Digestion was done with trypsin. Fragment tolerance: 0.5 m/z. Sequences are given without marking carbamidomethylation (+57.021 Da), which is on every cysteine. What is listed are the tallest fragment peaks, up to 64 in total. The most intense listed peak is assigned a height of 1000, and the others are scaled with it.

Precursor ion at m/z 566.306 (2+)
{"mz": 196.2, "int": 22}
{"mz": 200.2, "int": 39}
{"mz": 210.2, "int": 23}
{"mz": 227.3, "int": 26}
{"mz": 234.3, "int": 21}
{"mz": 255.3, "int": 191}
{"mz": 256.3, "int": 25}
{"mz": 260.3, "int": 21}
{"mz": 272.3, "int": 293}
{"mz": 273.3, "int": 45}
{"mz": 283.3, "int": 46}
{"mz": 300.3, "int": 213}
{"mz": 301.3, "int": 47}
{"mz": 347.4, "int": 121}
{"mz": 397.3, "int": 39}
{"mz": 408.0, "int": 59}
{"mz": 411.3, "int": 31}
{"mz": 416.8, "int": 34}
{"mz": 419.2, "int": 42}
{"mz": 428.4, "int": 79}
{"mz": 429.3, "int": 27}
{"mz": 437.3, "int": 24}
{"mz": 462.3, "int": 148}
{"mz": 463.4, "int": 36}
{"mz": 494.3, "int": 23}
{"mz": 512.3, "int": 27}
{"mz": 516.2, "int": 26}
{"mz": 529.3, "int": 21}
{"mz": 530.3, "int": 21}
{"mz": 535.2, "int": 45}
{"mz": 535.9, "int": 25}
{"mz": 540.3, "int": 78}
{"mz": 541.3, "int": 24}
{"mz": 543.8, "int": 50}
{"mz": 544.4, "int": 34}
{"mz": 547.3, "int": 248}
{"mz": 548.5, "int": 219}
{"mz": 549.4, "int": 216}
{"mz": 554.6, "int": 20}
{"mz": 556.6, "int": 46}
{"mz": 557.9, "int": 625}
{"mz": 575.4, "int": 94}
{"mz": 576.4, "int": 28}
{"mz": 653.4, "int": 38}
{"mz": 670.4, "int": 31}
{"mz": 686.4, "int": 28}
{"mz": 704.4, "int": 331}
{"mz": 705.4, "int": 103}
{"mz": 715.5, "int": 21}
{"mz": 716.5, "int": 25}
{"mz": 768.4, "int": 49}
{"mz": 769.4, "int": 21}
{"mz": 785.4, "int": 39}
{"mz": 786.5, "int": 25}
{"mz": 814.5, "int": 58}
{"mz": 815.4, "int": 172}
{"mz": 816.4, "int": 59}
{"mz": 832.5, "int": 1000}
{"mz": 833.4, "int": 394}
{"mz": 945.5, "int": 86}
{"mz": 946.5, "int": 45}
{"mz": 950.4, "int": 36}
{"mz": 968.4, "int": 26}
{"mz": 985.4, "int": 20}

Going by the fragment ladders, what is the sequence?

The precursor ion at m/z 566.306 carries charge 2+, so its neutral mass is 1130.597 Da.

y ladder, read from the C-terminal end, beginning with water plus a proton (19.018):
y2 260.3: +241.3 = tentatively K/Q + L/I, order unknown
y3 347.4: +87.1 = S
y4 462.3: +114.9 = D
y5 575.4: +113.1 = L/I
y6 704.4: +129.0 = E
y7 832.5: +128.1 = K/Q
y8 945.5: +113.0 = L/I
Delta (MH+ - last y): 186.1 = W

b series (read from the N-terminus; start 1.007, a proton):
b2 300.3: +299.3 = tentatively L/I + W, order unknown
b3 428.4: +128.1 = K/Q
b5 670.4: +242.0 = tentatively E + L/I, or K/Q + N, order unknown
b6 785.4: +115.0 = D
b8 985.4: +200.0 = tentatively A + E, or L/I + S, or T + V, order unknown
Delta mass, final b ion to full peptide (MH+ minus water): 128.2 = K/Q

Between the cleavages of b 985.4 and y 260.3, by the precursor mass: 113.1 = L/I

The matched peptide reads WLQELDSLK and has a calculated mass of 1130.597 Da. Note that the steps do not separate L from I or K from Q.

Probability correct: 0.99
Assignments:
y2	260.3
y3	347.4
y4	462.3
y5	575.4
y6	704.4
y7	832.5
y8	945.5
b2	300.3
b3	428.4
b5	670.4
b6	785.4
b8	985.4
y6-H2O	686.4
y7-H2O	814.5
y7-NH3	815.4
b3-NH3	411.3
b4-NH3	540.3
b5-NH3	653.4
b6-NH3	768.4
b8-NH3	968.4
a2	272.3
b3 13C	429.3
y4 13C	463.4
b4-NH3 13C	541.3
y5 13C	576.4
y6 13C	705.4
b6-NH3 13C	769.4
b6 13C	786.5
y7-NH3 13C	816.4
y7 13C	833.4
y8 13C	946.5